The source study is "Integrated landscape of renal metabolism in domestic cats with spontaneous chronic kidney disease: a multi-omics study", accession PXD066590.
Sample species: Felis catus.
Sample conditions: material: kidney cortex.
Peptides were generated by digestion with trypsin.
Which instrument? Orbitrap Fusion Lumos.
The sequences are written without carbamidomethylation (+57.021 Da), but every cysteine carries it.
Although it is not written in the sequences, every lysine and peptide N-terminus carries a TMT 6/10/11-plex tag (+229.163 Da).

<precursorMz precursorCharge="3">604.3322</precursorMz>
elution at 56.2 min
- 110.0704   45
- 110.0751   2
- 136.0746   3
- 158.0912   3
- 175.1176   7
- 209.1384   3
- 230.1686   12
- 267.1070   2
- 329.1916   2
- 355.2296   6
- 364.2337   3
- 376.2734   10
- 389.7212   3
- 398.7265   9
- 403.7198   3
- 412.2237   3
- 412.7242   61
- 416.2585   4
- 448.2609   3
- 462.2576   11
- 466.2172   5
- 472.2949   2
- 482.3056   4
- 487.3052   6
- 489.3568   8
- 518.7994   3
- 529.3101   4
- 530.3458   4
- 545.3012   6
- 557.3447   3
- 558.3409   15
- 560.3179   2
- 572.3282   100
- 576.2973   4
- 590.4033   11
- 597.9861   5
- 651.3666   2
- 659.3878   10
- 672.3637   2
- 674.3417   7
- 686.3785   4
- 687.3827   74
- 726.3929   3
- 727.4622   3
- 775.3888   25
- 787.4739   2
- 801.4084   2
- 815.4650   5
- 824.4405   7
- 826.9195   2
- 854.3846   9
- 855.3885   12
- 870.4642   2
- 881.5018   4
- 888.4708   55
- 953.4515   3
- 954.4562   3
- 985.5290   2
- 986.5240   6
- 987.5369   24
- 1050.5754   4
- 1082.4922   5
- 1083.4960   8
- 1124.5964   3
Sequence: SLGAEHVLTEEQLR (confident, 99%)
Formula: C75[13C]4H132N21[15N]O26
Monoisotopic mass: 1809.9788 Da
Error: -2.2 ppm
Share of listed intensity explained: 59%
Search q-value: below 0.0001
Source protein: Enoyl-[acyl-carrier-protein] reductase, mitochondrial (MECR, A0ABI8A2T1)
Location: 230-243
Protein's organism: Felis catus
Observed mass: 1809.975 Da
Residues the ladder does not order: S1-G3, Q12-L13
What each peak is: 175.12 (y1 +R); 416.26 (y3 +QL); 545.30 (y4 +E); 674.34 (y5 +E); 775.39 (y6 +T); 888.47 (y7 +L); 987.54 (y8 +V); 1124.60 (y9 +H); 487.31 (b3 +SLG); 558.34 (b4 +A); 687.38 (b5 +E); 824.44 (b6 +H); 412.72 (b6^2+); 462.26 (b7^2+ +V); 518.80 (b8^2+ +L); 158.09 (y1-NH3); 870.46 (y7-H2O); 403.72 (b6-H2O^2+); 560.32 (b9-H2O^2+); 530.35 (a4); 659.39 (a5); 267.11 (int EH); 110.07 (H immonium); 230.17 (whole tag)
Probably co-isolated: MTNYDVEHTIK, charge 3, m/z 603.66; its peaks: 376.27 (y1); 489.36 (y2); 576.30 (b3); 590.40 (y3); 727.46 (y4); 854.38 (b5); 953.45 (b6); 1082.49 (b7)